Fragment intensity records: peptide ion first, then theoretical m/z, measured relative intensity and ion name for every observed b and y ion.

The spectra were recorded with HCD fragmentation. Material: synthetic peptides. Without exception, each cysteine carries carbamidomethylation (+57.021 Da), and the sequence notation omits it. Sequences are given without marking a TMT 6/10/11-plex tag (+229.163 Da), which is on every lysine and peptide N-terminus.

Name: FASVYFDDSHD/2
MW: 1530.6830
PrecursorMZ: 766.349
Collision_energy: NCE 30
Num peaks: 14
271.10 999 y2
358.14 569 y3
377.24 160 b1
448.28 220 b2
473.16 380 y4
535.31 360 b3
588.19 160 y5
634.38 649 b4
699.83 160 b10 2+
797.44 559 b5
944.51 210 b6
1059.53 390 b7
1174.56 669 b8
1261.59 829 b9

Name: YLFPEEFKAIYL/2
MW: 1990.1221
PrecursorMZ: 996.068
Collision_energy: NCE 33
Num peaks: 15
393.23 679 b1
506.32 879 b2
653.39 999 b3
756.93 360 b8 2+
792.45 719 b9 2+
836.54 80 y5
848.99 959 b10 2+
879.48 80 b5
930.52 440 b11 2+
983.61 80 y6
1008.52 80 b6
1112.66 40 y7
1338.75 440 y9
1485.82 120 y10
1598.90 40 y11

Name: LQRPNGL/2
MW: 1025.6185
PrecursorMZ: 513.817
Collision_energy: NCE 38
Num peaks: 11
132.10 215 y1
189.12 274 y2
343.25 999 b1
400.22 450 y4
419.76 157 b5 2+
448.27 313 b6 2+
471.31 862 b2
556.32 215 y5
627.41 98 b3
684.38 411 y6
724.47 118 b4

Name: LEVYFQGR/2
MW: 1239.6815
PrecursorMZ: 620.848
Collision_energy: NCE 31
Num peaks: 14
175.12 390 y1
232.14 110 y2
343.25 420 b1
360.20 70 y3
472.30 569 b2
507.27 100 y4
571.37 539 b3
670.33 250 y5
734.43 999 b4
769.40 509 y6
881.50 539 b5
898.44 719 y7
1009.56 290 b6
1066.58 290 b7

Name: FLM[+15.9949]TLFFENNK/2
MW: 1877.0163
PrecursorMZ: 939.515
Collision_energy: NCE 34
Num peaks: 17
376.28 340 y1
377.24 929 b1
490.32 999 b2
604.36 450 y3
637.36 190 b3
733.40 270 y4
738.41 160 b4
851.49 190 b5
880.47 420 y5
998.56 140 b6
1027.54 380 y6
1140.63 210 y7
1145.63 50 b7
1241.67 160 y8
1274.67 40 b8
1388.71 50 y9
1501.79 20 y10

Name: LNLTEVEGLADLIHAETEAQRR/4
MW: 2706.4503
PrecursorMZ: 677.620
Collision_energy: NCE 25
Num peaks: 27
380.71 10 y6 2+
457.30 50 b2
480.25 10 y12 3+
480.75 10 y8 2+
503.93 30 y13 3+
541.63 40 y14 3+
549.28 50 y9 2+
560.63 60 y15 3+
570.38 140 b3
603.65 80 y16 3+
605.82 60 y10 2+
636.67 100 y17 3+
662.36 110 y11 2+
671.43 120 b4
679.68 20 y18 3+
713.37 10 y19 3+
719.87 260 y12 2+
755.39 549 y13 2+
800.47 629 b5
811.93 170 y14 2+
840.44 999 y15 2+
899.54 170 b6
904.97 719 y16 2+
954.50 200 y17 2+
1019.02 110 y18 2+
1028.58 40 b7
1085.60 140 b8